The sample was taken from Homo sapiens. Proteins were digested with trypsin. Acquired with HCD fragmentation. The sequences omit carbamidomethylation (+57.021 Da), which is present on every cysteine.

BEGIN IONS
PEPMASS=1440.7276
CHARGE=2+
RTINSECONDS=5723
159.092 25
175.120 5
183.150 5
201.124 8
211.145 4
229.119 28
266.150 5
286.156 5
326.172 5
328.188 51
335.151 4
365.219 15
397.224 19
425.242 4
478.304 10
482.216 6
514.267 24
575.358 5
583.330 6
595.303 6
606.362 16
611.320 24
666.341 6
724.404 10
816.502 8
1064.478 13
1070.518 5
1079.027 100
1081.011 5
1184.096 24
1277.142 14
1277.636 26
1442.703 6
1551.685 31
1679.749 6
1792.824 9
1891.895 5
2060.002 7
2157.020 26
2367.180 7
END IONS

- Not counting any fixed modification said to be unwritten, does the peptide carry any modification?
  No modifications to list.

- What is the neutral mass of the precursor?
  The neutral mass is 2879.441 Da, from (m/z − 1.00728) × 2.

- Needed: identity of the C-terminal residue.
  Arginine (R)

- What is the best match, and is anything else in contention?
  * DLVWPLPPAVLQPFQDTCHALFCR [0.99]

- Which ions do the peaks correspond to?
  175.120: y1
335.151: y2
482.216: y3
595.303: y4
666.341: y5
1064.478: y8
1551.685: y12
1679.749: y13
1792.824: y14
1891.895: y15
2060.002: y17
2157.020: y18
1079.027: y18^2
2367.180: y20
1184.096: y20^2
1277.142: y21^2
229.119: b2
328.188: b3
514.267: b4
611.320: b5
724.404: b6
1070.518: y18-17^2
201.124: a2
583.330: a5
183.150: int(PL-28)
211.145: int(PL)
266.150: int(PPA)
286.156: int(VW)
365.219: int(PPAV)
397.224: int(WPL)
478.304: int(PPAVL)
575.358: int(PLPPAV)
606.362: int(PPAVLQ)
159.092: imm(W)
1277.636: y21^2 iso1

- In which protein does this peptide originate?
  Unconventional myosin-Ig (MYO1G, B0I1T2), residues 771 to 794.

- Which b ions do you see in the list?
  b2, b3, b4, b5 and b6.

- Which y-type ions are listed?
  y1, y2, y3, y4, y5, y8, y12, y13, y14, y15, y17, y18, y20 and y21.